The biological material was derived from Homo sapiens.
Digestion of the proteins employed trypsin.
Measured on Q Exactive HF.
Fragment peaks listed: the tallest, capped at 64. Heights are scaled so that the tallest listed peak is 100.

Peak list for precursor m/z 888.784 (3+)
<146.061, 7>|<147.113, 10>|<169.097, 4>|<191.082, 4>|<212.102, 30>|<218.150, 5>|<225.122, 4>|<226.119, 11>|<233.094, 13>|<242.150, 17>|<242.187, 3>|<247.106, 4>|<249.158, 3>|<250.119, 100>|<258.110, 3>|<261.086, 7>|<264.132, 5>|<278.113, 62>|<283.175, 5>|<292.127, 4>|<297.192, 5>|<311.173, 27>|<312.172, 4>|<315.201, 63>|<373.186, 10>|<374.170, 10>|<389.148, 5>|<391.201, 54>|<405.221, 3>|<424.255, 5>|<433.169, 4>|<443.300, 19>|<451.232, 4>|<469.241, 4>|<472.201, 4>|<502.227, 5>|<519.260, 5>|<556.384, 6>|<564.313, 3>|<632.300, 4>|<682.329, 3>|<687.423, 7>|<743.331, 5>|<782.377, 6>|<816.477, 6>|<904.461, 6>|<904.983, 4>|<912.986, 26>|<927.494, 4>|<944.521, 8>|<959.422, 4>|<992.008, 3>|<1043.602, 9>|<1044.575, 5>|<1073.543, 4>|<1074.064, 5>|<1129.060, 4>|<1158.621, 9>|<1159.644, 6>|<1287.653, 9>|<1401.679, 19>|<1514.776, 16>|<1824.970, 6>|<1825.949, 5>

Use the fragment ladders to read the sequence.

Neutral mass 2663.330 Da (precursor m/z 888.784, 3+).

In the y series, reading runs from the C-terminus and begins at water plus a proton (19.018):
y1 147.113: +128.095 = K
y2 218.150: +71.037 = A
y3 315.201: +97.051 = P
y4 443.300: +128.099 = K
y5 556.384: +113.084 = L/I
y6 687.423: +131.039 = M
y7 816.477: +129.054 = E
y8 944.521: +128.044 = Q
y9 1043.602: +99.081 = V
y10 1158.621: +115.019 = D
y11 1287.653: +129.032 = E
y12 1401.679: +114.026 = N
y13 1514.776: +113.097 = L/I
Intact peptide (MH+) less the final y ion: 1149.56 = residues not identified by this step

b series, N-terminal residue first, counted from a proton (1.007):
b2 278.113: +277.106 = a gap that fits N + Y (order open)
b3 391.201: +113.088 = L/I
b4 519.260: +128.059 = Q
b5 682.329: +163.069 = Y

Between the cleavages of b 682.329 and y 1514.776, by the precursor mass: 468.24 = residues not identified by this step

That gives {277.106}LQY{468.24}LNEDVQEMLKPAK; these steps do not settle the rest. L is written for L/I.

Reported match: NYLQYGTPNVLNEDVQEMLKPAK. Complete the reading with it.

NY weighs 277.106, for the gap of 277.106.
GTPNV weighs 468.233, for the gap of 468.24.
Whole peptide: calculated 2663.327 Da, measured 2663.330.

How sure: high
Peak assignments: 250.119 [a2], 315.201 [y3], 278.113 [b2], 391.201 [b3], 212.102 [PN internal], 311.173 [PNV internal], 912.986 [y16++], 1401.679 [y12], 443.300 [y4], 242.150 [LQ internal], 1514.776 [y13], 147.113 [y1], 374.170 [b3-NH3], 373.186 [b3-H2O], 1287.653 [y11], 1043.602 [y9], 1158.621 [y10], 944.521 [y8], 687.423 [y6], 261.086 [b2-NH3], 816.477 [y7], 1824.970 [y16], 904.461 [y16-NH3++], 556.384 [y5], 218.150 [y2], 424.255 [PNVL internal], 502.227 [b4-NH3], 297.192 [y3-H2O], 519.260 [b4], 389.148 [QEM internal], 472.201 [LNED internal], 169.097 [PA internal], 292.127 [QY internal], 927.494 [y8-NH3], 1129.060 [y20-NH3++], 1073.543 [y19++], 258.110 [QE internal], 992.008 [y18++], 242.187 [LK internal], 682.329 [b5]